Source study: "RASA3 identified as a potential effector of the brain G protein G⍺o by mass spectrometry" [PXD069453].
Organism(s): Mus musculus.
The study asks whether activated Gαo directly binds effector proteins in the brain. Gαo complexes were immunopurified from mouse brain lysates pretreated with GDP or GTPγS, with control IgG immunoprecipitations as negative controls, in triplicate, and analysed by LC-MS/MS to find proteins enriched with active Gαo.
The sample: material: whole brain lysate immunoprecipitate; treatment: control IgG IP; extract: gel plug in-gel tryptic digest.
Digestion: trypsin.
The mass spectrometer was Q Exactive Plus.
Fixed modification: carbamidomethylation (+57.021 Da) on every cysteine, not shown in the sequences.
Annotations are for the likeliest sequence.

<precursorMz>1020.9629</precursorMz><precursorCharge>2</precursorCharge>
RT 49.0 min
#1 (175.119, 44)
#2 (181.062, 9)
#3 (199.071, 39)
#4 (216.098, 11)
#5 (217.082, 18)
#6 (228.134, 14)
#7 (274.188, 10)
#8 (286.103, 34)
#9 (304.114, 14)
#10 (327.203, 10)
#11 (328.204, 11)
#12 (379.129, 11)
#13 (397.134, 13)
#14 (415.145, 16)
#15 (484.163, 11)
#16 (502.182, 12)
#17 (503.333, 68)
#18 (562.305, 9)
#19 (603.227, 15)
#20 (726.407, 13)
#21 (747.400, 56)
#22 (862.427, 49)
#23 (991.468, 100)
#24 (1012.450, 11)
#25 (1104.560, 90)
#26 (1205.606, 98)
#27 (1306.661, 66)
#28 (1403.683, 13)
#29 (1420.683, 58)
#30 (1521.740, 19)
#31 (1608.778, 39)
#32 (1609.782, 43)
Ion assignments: y1+ +R at 175.119 | y2+ +V at 274.188 | y4+ +TK at 503.333 | y6+ +ED at 747.400 | y7+ +D at 862.427 | y8+ +E at 991.468 | y9+ +I at 1104.560 | y10+ +T at 1205.606 | y11+ +T at 1306.661 | y12+ +N at 1420.683 | y13+ +T at 1521.740 | y14+ +S at 1608.778 | b2+ +ES at 217.082 | b3+ +S at 304.114 | y12-NH3+ at 1403.683 | b2-H2O+ at 199.071 | b3-H2O+ at 286.103 | b4-H2O+ at 415.145 | b5-H2O+ at 502.182 | b6-H2O+ at 603.227 | parent-NH3++ at 1012.450 | int(TN) at 216.098 | y14+ isotope at 1609.782
Candidate: ESSESTNTTIEDEDTKVR (prob. 0.99)
Chemical formula: C80H133N23O39
Calculated monoisotopic mass: 2039.9131 Da
Error: -0.9 ppm
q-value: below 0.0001
Precursor neutral mass: 2039.911 Da
Order taken from the database: E1-S2, E13-D14, T15-K16